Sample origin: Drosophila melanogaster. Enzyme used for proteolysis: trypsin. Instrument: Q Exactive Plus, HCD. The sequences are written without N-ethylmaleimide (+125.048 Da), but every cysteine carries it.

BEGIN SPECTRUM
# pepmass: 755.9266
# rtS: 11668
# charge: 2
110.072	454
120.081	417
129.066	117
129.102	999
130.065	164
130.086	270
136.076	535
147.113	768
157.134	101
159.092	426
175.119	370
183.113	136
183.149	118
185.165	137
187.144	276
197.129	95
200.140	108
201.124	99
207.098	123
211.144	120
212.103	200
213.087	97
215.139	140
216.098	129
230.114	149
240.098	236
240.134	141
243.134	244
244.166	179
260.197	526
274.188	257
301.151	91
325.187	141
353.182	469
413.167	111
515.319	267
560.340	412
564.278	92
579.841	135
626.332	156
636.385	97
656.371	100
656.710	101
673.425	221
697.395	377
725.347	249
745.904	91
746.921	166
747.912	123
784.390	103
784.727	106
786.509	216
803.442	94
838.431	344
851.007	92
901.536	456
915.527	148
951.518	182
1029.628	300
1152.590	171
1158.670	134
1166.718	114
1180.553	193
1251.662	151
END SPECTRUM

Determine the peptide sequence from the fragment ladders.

Since the precursor at m/z 755.9266 has charge 2+, its neutral mass is 1509.839 Da.

From the C-terminus, the y series, with water plus one proton (19.018) as its origin:
y1 147.113: +128.095 = K
y2 260.197: +113.084 = L/I
y? 560.340: +300.143 = a gap of unknown composition
y? 673.425: +113.085 = L/I
y? 786.509: +113.084 = L/I
y? 901.536: +115.027 = D
y? 1029.628: +128.092 = K
y? 1158.670: +129.042 = E
Intact peptide (MH+) less the final y ion: 352.18 = a gap of unknown composition

Stepping through the b ions from the N-terminus, beginning from a proton (1.007):
b? 240.098: +239.091 = a gap of unknown composition
b? 353.182: +113.084 = L/I
b? 725.347: +372.165 = perhaps W + W
b? 838.431: +113.084 = L/I
b? 951.518: +113.087 = L/I
b? 1152.590: +201.072 = maybe N + S; order not shown
b? 1251.662: +99.072 = V
Subtract the last b ion from the whole peptide (MH+, less water): 241.17 = maybe K + L/I; order not shown

Putting the steps together: <239.091>LEKDLL<201.072>VLK. This is not a full sequence. Mass does not tell L from I, so L stands for either.

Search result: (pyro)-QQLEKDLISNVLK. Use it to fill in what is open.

(pyro)-QQ accounts for the 239.091 gap (calc. 239.091).
SN accounts for the 201.072 gap (calc. 201.075).
The peptide's calculated mass is 1509.840 Da.

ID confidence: confident
Assignments: 129.10 y1-H2O | 147.11 y1 | 260.20 y2 | 353.18 b3 | 901.54 y8 | 560.34 y5 | 838.43 b7 | 1029.63 y9 | 130.09 y1-NH3 | 515.32 y9²⁺ | 725.35 b6 | 243.13 int(LE) | 240.10 b2 | 673.43 y6 | 786.51 y7 | 212.10 a2 | 951.52 b8 | 1152.59 b10 | 746.92 parent-H2O²⁺ | 626.33 b11²⁺ | 1251.66 b11 | 325.19 a3 | 215.14 int(LE-CO) | 183.11 int(IS-H2O) | 579.84 y10²⁺ | 1158.67 y10 | 201.12 int(IS) | 636.39 y11²⁺ | 301.15 int(SNV)